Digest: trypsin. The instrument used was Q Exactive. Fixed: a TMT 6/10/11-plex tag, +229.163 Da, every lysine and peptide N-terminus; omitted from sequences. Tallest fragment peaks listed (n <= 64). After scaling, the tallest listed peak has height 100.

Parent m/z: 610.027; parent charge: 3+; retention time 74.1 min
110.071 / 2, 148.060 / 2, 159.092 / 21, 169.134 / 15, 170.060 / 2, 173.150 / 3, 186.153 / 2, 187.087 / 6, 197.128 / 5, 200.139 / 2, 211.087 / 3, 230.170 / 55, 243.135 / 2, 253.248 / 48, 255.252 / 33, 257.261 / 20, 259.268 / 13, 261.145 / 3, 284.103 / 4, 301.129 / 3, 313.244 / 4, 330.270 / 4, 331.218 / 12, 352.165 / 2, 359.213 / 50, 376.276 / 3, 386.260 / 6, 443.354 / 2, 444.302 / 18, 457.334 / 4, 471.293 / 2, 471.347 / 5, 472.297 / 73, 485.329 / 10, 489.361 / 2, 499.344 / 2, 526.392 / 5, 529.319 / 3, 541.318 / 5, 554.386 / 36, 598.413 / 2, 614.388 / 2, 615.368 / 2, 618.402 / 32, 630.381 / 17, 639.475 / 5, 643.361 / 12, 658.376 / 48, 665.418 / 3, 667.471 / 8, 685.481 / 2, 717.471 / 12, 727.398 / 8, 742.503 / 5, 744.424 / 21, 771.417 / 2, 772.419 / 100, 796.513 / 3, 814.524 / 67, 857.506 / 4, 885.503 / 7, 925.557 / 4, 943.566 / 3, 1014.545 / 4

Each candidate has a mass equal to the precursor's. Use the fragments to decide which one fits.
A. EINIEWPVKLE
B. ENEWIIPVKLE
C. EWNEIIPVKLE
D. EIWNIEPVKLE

The answer is D. Matched b and y fragment ions: 8 for A, 7 for B, 7 for C and 12 for D.

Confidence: 99%
Labelled peaks: y1 = 148.060; W immonium = 159.092; int. PV-CO = 169.134; int. PV = 197.128; whole tag = 230.170; y2-H2O = 243.135; y2 = 261.145; int. WN = 301.129; a1 = 331.218; b1 = 359.213; int. KL-CO = 443.354; a2 = 444.302; int. VK = 457.334; int. KL = 471.347; b2 = 472.297; int. PVK = 554.386; y3 = 618.402; a3 = 630.381; b3 = 658.376; int. PVKL = 667.471; y4 = 717.471; a4 = 744.424; b4 = 772.419; y5-H2O = 796.513; y5 = 814.524; a5 = 857.506; b5 = 885.503; y6-H2O = 925.557; y6 = 943.566; b6 = 1014.545